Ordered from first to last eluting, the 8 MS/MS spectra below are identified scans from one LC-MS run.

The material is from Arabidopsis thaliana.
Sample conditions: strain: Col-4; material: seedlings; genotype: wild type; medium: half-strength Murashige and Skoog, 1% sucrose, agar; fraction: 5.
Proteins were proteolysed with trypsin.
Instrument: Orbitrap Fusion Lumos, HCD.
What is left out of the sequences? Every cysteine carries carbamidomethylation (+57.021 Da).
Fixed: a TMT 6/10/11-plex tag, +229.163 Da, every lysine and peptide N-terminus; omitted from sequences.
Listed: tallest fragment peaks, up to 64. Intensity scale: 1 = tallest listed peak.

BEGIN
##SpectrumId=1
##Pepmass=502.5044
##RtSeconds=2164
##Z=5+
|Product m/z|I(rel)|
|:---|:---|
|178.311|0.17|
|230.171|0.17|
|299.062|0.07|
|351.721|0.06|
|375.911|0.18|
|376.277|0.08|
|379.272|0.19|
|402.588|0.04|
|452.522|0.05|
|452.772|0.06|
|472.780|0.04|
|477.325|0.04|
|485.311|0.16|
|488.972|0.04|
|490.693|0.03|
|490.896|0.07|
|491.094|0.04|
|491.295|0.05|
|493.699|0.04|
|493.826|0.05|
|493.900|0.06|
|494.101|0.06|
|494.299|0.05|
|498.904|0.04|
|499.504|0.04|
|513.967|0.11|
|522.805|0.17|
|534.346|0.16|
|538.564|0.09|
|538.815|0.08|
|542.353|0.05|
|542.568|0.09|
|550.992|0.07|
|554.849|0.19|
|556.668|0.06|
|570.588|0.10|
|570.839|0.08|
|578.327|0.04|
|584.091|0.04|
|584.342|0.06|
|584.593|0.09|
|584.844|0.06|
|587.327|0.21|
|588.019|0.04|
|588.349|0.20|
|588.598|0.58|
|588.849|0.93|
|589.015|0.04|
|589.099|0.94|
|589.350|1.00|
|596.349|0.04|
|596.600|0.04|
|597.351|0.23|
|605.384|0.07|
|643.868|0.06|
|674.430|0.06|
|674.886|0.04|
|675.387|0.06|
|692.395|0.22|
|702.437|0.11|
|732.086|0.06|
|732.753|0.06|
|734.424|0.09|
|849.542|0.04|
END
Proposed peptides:
1. IGKPDRPLEGERPAGTK, probability 99%
Formula: C102[13C]12H193N28[15N]3O31 | Calculated mass: 2507.4792 Da | Mass error: +2.5 ppm | Observed mass: 2507.486 Da
Assigned peaks: cleaved tag 230.171; y5^2 351.721; b6^3 375.911; y1 376.277; b3^2 379.272; y2 477.325; b5^2 485.311; b9^3 488.972; y7^2 494.299; p-H2O^5 498.904; y12^3 513.967; y8^2 522.805; y3 534.346; b11^3 550.992; b6-NH3^2 554.849; y9-H2O^2 578.327; y9^2 587.327; y4 605.384; y10^2 643.868; y11^2 692.395; y5 702.437

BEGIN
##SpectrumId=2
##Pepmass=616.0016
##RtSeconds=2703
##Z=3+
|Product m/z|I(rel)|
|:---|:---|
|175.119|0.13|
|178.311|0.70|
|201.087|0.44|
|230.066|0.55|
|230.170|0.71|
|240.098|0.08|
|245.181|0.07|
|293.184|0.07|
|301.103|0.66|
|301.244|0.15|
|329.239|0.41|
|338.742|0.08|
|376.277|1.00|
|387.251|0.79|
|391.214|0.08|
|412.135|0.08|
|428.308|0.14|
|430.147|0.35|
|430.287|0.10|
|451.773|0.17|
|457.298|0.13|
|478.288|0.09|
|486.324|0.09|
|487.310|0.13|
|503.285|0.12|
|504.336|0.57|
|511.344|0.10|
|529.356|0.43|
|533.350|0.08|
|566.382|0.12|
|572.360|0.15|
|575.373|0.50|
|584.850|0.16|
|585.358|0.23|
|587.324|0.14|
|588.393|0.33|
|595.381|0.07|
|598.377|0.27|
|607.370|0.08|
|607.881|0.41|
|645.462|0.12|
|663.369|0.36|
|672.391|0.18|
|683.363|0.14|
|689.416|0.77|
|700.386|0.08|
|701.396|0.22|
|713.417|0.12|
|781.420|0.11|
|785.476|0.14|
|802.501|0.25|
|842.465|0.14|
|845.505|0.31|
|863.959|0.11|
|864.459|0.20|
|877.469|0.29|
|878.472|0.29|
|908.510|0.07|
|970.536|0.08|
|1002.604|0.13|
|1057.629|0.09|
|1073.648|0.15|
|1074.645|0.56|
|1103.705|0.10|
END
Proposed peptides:
1. VQQQQQPPPAWPGR, probability 90%
Formula: C80[13C]4H129N24[15N]O22 | Calculated mass: 1844.9849 Da | Mass error: -1.0 ppm | Observed mass: 1844.983 Da
Assigned peaks: y1 175.119; cleaved tag 230.170; a1 301.244; b1 329.239; b2 457.298; b3 585.358; y6 683.363; b4 713.417; y8 877.469; y8+i 878.472

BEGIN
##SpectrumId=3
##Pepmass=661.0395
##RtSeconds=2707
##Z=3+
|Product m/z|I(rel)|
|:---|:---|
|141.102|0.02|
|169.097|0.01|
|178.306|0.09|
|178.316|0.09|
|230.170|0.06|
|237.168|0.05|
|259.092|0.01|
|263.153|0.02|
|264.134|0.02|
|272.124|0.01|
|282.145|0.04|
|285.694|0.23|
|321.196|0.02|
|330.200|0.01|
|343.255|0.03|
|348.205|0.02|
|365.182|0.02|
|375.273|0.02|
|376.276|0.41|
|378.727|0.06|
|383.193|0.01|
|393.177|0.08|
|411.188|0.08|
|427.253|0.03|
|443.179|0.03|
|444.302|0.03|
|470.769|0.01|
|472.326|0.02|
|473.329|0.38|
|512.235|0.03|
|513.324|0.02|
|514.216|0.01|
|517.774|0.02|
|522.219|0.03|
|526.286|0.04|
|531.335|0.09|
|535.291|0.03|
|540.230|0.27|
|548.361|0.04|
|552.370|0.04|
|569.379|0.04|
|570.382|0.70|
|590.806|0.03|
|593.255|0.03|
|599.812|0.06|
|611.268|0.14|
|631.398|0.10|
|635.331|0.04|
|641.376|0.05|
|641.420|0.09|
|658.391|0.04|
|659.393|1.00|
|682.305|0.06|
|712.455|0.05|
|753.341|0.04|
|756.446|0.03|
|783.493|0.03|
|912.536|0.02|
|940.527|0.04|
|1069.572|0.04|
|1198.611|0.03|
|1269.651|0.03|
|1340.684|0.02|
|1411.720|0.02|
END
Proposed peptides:
1. LTSQPPSEEAAAPPK, probability 99%
Formula: C82[13C]8H147N19[15N]2O28 | Calculated mass: 1980.0934 Da | Mass error: +1.7 ppm | Observed mass: 1980.097 Da
Assigned peaks: internal-AP-CO 141.102; internal-AP 169.097; cleaved tag 230.170; y2^2 237.168; internal-EE 259.092; internal-PPS-H2O 264.134; internal-EAA 272.124; internal-PPS 282.145; y3^2 285.694; b1 343.255; y1 376.276; internal-PPSE 411.188; internal-PSEE 443.179; b2 444.302; y2 473.329; b3-H2O 513.324; internal-PSEEA 514.216; b3 531.335; internal-PPSEE 540.230; y3-H2O 552.370; y3 570.382; internal-PPSEEA 611.268; a4 631.398; b4-H2O 641.376; y4 641.420; b4 659.393; y5 712.455; b5 756.446; y6 783.493; y7 912.536; b7 940.527; b8 1069.572; b9 1198.611; b10 1269.651; b11 1340.684; b12 1411.720

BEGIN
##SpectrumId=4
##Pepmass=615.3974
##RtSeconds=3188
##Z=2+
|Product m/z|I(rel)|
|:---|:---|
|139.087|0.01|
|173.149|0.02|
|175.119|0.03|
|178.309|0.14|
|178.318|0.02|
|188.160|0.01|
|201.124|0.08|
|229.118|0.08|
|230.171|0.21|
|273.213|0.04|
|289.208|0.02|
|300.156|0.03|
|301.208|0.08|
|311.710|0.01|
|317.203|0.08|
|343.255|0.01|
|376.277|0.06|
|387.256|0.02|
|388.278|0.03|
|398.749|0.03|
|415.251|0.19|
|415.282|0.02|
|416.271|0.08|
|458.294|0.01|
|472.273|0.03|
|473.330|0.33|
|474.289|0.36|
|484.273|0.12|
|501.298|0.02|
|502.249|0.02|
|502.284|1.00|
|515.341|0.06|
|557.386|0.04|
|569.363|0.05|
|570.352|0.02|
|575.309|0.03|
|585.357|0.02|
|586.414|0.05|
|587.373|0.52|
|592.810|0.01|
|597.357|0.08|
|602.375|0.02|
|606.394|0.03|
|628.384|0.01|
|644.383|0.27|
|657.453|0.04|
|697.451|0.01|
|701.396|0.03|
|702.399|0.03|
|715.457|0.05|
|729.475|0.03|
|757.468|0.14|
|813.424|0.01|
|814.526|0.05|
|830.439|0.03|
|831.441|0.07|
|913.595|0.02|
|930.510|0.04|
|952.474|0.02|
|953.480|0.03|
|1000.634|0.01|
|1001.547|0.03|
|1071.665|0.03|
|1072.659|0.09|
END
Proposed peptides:
1. SVVEIPK, probability 99%
Formula: C51[13C]8H102N10[15N]2O15 | Calculated mass: 1228.7797 Da | Mass error: +0.5 ppm | Observed mass: 1228.780 Da
Assigned peaks: cleaved tag 230.171; a1 289.208; b1 317.203; y1 376.277; a2 388.278; b2 416.271; y2 473.330; b3 515.341; y3 586.414; p-H2O^2 606.394; b4 644.383; y4-H2O 697.451; y4 715.457; a5 729.475; b5 757.468; y5 814.526; y6 913.595

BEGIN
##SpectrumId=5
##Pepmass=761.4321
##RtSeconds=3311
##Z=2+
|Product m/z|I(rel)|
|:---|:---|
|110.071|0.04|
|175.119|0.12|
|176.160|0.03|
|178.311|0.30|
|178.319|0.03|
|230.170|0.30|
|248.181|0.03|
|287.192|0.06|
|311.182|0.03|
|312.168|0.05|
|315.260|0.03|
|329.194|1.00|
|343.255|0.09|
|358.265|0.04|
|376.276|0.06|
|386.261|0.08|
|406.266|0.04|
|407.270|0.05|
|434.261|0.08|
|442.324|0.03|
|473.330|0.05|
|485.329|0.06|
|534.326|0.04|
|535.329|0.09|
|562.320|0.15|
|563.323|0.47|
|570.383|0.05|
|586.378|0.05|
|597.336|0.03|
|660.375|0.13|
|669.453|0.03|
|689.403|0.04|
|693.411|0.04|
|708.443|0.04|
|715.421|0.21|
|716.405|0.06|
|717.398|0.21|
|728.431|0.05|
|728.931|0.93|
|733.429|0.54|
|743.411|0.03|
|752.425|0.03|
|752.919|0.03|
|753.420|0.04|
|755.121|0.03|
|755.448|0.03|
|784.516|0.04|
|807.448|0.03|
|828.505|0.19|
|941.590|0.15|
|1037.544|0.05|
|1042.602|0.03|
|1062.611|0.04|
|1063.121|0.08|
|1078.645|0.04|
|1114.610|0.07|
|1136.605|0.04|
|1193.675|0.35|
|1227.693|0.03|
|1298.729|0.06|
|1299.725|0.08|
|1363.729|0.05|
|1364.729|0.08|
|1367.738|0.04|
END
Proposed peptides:
1. GVVTEIIHDPGR, probability 99%
Formula: C64[13C]4H113N18[15N]O20 | Calculated mass: 1520.8514 Da | Mass error: -1.1 ppm | Observed mass: 1520.850 Da
Assigned peaks: immonium H 110.071; y1 175.119; cleaved tag 230.170; b1 287.192; y3-H2O 311.182; y3-NH3 312.168; y3 329.194; a2 358.265; b2 386.261; b3 485.329; b4 586.378; b9^2 597.336; b5 715.421; p-H2O^2 752.425; p-NH3^2 752.919; p-NH3^2+i 753.420; y7 807.448; b6 828.505; b7 941.590; y9 1037.544; b8 1078.645; y10 1136.605; b9 1193.675

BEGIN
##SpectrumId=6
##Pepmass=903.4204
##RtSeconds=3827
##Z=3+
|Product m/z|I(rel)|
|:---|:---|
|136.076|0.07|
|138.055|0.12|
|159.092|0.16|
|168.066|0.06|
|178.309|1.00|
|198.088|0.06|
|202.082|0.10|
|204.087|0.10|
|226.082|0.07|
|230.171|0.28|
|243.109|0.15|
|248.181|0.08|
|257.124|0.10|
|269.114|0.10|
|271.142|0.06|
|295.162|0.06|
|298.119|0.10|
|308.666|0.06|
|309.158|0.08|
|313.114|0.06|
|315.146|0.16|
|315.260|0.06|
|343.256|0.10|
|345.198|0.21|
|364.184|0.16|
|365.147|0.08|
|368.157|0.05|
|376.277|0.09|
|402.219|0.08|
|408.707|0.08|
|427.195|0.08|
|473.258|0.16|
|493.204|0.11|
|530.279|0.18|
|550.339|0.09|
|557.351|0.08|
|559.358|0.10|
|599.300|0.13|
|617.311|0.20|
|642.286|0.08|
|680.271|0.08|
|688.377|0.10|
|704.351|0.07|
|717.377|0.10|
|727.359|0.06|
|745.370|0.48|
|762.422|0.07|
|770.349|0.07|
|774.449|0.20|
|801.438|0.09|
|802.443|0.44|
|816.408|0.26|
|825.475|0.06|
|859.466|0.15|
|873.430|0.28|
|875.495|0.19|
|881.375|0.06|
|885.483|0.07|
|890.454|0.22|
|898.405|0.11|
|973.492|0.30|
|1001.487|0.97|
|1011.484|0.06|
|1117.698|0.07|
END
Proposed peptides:
1. DGAGSQAGQPSNQSQQQLWQNSY, probability 90%
Formula: C110[13C]4H171N34[15N]O42 | Calculated mass: 2707.2425 Da | Mass error: -1.2 ppm | Observed mass: 2707.239 Da
Assigned peaks: immonium Y 136.076; immonium W 159.092; cleaved tag 230.171; internal-QAG 257.124; y2 269.114; b1 345.198; y3-H2O 365.147; b2 402.219; internal-QPSN 427.195; b3 473.258; y4-H2O 493.204; b4 530.279; b5-H2O 599.300; b5 617.311; internal-PSNQSQ 642.286; y5-NH3 680.271; a6 717.377; b6-H2O 727.359; b6 745.370; b7 816.408; b8 873.430; a9 973.492; b9 1001.487

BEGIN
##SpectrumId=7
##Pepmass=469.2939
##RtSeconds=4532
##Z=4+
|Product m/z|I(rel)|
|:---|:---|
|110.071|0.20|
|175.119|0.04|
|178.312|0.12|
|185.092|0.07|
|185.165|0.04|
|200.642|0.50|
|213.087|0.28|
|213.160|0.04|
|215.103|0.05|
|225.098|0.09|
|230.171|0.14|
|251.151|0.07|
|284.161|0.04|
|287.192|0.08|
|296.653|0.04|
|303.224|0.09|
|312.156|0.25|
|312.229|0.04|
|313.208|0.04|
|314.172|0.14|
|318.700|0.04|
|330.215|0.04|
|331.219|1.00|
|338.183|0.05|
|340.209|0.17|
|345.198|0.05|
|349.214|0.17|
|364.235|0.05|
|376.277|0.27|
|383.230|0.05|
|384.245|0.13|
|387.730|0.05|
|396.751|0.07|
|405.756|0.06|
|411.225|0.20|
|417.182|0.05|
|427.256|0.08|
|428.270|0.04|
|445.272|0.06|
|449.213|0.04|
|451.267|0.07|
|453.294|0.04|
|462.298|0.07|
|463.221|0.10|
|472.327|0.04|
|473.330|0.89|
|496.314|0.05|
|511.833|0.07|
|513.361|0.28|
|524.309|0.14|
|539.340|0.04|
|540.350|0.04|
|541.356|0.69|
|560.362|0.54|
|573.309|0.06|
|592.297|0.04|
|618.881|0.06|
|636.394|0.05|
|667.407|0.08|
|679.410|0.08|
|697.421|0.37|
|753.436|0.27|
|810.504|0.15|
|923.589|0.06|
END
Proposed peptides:
1. TPLPDVVIIHSPK, probability 99%
Formula: C82[13C]8H150N18[15N]2O22 | Calculated mass: 1873.1443 Da | Mass error: +1.2 ppm | Observed mass: 1873.146 Da
Assigned peaks: immonium H 110.071; internal-SP 185.092; internal-VI-CO 185.165; internal-PD 213.087; internal-VI 213.160; internal-DV 215.103; internal-HS 225.098; cleaved tag 230.171; internal-IH 251.151; a1 303.224; internal-PDV 312.156; internal-VVI 312.229; internal-DVV 314.172; b1 331.219; internal-IHS 338.183; y4-H2O^2 340.209; y4^2 349.214; internal-IIH 364.235; y1 376.277; y5-H2O^2 396.751; y5^2 405.756; internal-PDVV 411.225; internal-DVVI 427.256; b2 428.270; y10^3 445.272; internal-IIHS 451.267; y6-H2O^2 453.294; y6^2 462.298; y2 473.330; y7^2 511.833; a3 513.361; internal-PDVVI 524.309; b3 541.356; y3 560.362; y9^2 618.881; y10^2 667.407; y4-H2O 679.410; y4 697.421; b5 753.436; y5 810.504; y6 923.589

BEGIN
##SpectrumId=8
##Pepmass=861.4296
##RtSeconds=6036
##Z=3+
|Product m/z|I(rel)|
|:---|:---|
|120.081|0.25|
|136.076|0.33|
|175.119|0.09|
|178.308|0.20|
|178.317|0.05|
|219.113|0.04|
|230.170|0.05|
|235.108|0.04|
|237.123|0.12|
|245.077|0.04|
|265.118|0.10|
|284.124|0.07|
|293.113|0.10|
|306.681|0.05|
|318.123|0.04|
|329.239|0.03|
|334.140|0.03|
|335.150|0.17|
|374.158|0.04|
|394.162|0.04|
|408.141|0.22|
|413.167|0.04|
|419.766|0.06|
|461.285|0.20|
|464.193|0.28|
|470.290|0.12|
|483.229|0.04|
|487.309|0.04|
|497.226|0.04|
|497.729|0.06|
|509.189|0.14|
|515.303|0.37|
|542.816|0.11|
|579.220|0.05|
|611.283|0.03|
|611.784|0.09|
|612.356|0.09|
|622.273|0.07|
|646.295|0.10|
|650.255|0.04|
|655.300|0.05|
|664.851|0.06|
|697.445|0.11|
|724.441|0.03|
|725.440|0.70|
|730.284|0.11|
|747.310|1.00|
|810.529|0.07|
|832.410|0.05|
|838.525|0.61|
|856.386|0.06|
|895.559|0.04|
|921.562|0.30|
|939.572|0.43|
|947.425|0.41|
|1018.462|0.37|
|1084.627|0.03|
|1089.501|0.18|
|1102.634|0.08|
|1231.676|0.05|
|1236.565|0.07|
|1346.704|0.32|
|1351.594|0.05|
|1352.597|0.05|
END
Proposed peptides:
1. VGEPILTYEDFAASLPADECR, probability 99%
Formula: C111[13C]4H177N26[15N]O38S | Calculated mass: 2581.2573 Da | Mass error: +3.7 ppm | Observed mass: 2581.267 Da
Assigned peaks: immonium F 120.081; immonium Y 136.076; y1 175.119; internal-FA 219.113; cleaved tag 230.170; internal-TY-CO 237.123; internal-ED 245.077; internal-TY 265.118; internal-GEP 284.124; internal-YE 293.113; y2-NH3 318.123; b1 329.239; internal-DFA 334.140; y2 335.150; y6^2 374.158; internal-TYE 394.162; internal-YED 408.141; internal-PADE 413.167; y3 464.193; a3 487.309; internal-TYED 509.189; b3 515.303; y4 579.220; b4 612.356; y5 650.255; a5 697.445; b5 725.440; y6-NH3 730.284; y6 747.310; a6 810.529; b6 838.525; b7-H2O 921.562; b7 939.572; y8 947.425; y9 1018.462; b8-H2O 1084.627; y10 1089.501; b8 1102.634; b9 1231.676; y11 1236.565; b10 1346.704; y12 1351.594; y12+i 1352.597